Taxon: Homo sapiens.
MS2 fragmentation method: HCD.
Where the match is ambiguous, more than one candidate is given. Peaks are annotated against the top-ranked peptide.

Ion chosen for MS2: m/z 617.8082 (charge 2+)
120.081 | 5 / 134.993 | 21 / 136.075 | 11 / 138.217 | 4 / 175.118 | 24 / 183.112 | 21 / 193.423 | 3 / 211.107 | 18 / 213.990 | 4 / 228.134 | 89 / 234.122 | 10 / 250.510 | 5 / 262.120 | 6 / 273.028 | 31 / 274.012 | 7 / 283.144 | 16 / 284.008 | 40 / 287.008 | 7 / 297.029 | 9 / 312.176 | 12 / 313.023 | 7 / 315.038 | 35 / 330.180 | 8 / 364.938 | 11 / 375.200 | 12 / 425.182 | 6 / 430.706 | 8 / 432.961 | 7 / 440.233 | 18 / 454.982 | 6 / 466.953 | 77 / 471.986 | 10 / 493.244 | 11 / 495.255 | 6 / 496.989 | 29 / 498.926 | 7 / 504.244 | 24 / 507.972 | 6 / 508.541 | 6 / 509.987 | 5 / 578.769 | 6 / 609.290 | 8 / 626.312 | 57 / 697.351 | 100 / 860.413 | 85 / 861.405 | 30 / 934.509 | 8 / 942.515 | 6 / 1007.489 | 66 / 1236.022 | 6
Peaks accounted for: y5 697.351, b2 228.134, y6 860.413, y7 1007.489, y4 626.312, y7^2+ 504.244, y1 175.118, y3 440.233, b2-NH3 211.107, y2 312.176, b3 375.200, imm(Y) 136.075, internal NF-CO 234.122, y6^2+ 430.706, prec-NH3^2+ 609.290, internal NFY 425.182, internal NF 262.120, imm(F) 120.081
Peptide: LNFYAWQHR
ID confidence: 0.99
Modified residues: none | Precursor error: -2.0 ppm | Bond coverage: 7 of 8 | Protein: Ribosomal RNA-processing protein 7 homolog A (RRP7A, Q9Y3A4) | Organism: Homo sapiens | Precursor neutral mass: 1233.602 Da | Order not shown by the fragments: L1-N2